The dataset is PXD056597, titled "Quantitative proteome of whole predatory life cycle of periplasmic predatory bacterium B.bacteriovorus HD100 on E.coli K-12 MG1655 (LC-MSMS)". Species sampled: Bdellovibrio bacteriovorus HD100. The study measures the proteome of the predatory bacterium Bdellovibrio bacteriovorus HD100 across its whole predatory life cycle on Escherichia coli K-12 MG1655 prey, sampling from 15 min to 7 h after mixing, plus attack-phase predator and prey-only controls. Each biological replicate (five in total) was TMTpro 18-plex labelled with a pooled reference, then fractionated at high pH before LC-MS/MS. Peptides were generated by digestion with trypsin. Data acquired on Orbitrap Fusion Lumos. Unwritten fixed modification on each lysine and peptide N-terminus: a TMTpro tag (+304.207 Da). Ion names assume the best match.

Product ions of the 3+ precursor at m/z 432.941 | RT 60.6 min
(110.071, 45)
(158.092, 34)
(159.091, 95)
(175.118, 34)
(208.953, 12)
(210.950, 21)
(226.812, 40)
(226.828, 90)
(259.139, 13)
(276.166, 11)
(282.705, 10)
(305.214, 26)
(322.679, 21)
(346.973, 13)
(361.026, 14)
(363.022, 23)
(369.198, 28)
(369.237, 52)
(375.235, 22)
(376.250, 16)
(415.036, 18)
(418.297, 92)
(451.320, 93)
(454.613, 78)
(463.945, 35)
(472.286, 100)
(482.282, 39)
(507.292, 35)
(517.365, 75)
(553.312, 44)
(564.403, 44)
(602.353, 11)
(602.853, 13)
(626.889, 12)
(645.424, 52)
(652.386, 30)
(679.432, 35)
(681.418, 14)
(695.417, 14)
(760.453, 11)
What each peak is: 175.118 is y1, 369.198 is y3, 482.282 is y4, 652.386 is y6, 418.297 is b1, 517.365 is b2, 645.424 is b3, 158.092 is y1-17, 110.071 is H immonium, 305.214 is tag ion
Hits: {"LVQVALGHR": "almost certain"}
Chemical formula: C52[13C]7H102N16[15N]2O14; Calculated mass: 1295.7998 Da